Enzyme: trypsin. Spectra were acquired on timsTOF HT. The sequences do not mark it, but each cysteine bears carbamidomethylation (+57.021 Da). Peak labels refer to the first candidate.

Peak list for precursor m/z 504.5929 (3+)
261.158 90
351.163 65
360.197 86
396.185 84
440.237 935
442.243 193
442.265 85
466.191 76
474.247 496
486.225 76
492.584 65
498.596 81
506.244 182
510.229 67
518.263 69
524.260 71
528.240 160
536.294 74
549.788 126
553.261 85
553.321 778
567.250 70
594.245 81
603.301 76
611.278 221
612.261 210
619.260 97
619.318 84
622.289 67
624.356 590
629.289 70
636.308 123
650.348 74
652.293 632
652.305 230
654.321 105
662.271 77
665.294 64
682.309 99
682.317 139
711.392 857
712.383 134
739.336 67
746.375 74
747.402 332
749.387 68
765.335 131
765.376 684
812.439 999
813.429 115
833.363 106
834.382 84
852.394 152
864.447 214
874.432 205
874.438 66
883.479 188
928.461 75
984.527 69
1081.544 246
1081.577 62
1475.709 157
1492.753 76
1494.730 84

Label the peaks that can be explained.
440.237 is y_4 | 553.321 is y_5 | 624.356 is y_6 | 711.392 is y_7 | 812.439 is y_8 | 883.479 is y_9 | 442.243 is y_9^2 | 984.527 is y_10 | 549.788 is y_11^2 | 528.240 is b_5 | 629.289 is b_6 | 536.294 is y_5-17 | 1081.544 is y_11-17 | 396.185 is b_4-18 | 510.229 is b_5-18 | 611.278 is b_6-18 | 612.261 is b_6-17 | 682.317 is b_7-18

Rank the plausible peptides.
{"QGDLNTATSALGHAR": "secure"}